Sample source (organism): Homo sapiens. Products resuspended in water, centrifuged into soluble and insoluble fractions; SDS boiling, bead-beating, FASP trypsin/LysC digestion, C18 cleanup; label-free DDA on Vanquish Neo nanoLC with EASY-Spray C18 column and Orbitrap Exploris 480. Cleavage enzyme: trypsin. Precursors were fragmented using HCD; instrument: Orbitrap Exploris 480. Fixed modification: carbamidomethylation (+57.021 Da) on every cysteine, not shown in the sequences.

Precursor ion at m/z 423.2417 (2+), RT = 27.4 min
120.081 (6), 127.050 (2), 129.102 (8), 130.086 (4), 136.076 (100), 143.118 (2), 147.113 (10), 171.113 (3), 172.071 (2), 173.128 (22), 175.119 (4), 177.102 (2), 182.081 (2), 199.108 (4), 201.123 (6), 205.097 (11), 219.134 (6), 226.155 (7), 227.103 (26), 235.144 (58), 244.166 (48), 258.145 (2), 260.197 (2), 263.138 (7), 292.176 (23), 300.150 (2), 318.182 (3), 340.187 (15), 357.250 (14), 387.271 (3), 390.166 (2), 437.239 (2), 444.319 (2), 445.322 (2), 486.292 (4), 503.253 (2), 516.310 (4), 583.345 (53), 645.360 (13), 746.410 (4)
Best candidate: VYPELPK, secure, 99%
Molecular formula: C41H64N8O11; Calculated monoisotopic mass: 844.4695 Da; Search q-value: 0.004; Precursor neutral mass: 844.469 Da; Residues whose order the peaks leave open: none
Matched peaks:
y_1 +K	147.113
y_2 +P	244.166
y_3 +L	357.250
y_4 +E	486.292
y_5 +P	583.345
y_5^2	292.176
y_6 +Y	746.410
b_2 +VY	263.138
y_1-18	129.102
y_1-17	130.086
y_2-18	226.155
a_2	235.144
int. PE-28	199.108
int. PE	227.103
int. PEL	340.187
int. YPE	390.166
int. PELP	437.239
int. YPEL	503.253
imm. Y	136.076